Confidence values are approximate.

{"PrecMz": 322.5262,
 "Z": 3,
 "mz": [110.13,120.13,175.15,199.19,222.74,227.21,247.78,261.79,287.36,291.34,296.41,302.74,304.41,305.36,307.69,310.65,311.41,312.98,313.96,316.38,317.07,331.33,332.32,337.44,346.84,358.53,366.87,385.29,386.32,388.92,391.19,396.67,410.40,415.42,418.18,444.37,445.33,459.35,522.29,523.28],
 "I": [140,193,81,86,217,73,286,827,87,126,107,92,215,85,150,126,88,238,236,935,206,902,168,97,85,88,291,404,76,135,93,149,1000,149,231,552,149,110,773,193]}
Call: RVEHLGVR - secure
PTMs: none
Formula: C41H72N16O11
Cleavages seen: 4 of 7
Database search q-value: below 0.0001
Precursor neutral mass: 964.557 Da
What each peak is:
* 331.33 = y3
* 261.79 = b4^2
* 522.29 = b4
* 444.37 = y4
* 385.29 = b3
* 222.74 = y4^2
* 523.28 = b4 isotope
* 445.33 = y4 isotope
* 110.13 = immonium H
* 291.34 = y5^2
* 346.84 = b6^2 or y6-18^2
* 175.15 = y1
* 386.32 = b3 isotope

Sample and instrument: Sample organism: Magallana gigas. Protease for the digest: trypsin. The fragment scans are low resolution (about ±0.5 m/z).